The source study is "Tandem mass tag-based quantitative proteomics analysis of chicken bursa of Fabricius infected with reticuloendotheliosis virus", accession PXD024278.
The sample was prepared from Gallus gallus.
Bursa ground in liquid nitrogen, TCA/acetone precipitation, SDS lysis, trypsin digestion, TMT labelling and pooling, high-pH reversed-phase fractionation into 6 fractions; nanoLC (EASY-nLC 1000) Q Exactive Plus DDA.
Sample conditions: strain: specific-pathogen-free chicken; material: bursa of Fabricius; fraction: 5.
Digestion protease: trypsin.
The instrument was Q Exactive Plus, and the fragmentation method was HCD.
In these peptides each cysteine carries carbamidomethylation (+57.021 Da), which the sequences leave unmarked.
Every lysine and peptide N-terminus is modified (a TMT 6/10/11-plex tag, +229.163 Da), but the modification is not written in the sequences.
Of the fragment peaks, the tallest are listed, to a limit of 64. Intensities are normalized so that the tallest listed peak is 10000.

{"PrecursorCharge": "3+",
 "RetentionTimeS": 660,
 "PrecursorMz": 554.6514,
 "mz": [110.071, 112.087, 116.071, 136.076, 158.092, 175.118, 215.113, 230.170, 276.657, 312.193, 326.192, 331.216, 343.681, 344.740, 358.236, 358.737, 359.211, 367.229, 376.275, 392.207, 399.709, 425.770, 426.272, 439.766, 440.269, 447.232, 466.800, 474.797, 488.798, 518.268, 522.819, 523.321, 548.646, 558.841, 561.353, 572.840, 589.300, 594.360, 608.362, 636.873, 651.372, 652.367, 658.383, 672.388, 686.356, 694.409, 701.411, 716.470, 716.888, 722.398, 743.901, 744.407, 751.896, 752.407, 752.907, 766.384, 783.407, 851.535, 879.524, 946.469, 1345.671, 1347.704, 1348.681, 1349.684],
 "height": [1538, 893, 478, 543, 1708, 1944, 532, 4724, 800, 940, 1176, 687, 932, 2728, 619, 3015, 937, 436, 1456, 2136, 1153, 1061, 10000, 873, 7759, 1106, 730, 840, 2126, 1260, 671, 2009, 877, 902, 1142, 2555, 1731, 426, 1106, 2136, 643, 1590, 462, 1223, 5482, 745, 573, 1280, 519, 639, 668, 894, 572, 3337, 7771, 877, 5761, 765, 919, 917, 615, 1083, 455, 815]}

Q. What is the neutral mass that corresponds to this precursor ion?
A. 1660.932 Da [(m/z − 1.00728) × 3].

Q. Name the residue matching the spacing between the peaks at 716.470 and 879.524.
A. The gap equals 163.054 and corresponds to tyrosine (Y), which has a residue mass of 163.063.

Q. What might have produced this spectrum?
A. {"EKYPPAAGASGR": "very high, 99%"}

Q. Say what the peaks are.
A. 112.087 immonium R-NH3; 136.076 immonium Y; 158.092 y1-NH3; 175.118 y1; 215.113 y2-NH3; 230.170 intact tag; 331.216 a1; 343.681 y8++; 358.737 b2++; 359.211 b1; 392.207 y9++; 440.269 b3++; 447.232 y5; 488.798 b4++; 518.268 y6; 548.646 p-H2O+++; 572.840 b6++; 589.300 y7; 608.362 b7++; 636.873 b8++; 652.367 y11++; 672.388 b9++; 686.356 y8; 716.470 b2; 744.407 b11++; 766.384 y9-NH3; 783.407 y9; 851.535 a3; 879.524 b3; 946.469 y10

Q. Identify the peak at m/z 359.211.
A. m/z 359.211 = b1; the first residue (E), charge 1+.

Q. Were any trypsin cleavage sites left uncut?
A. 1 missed, following K2.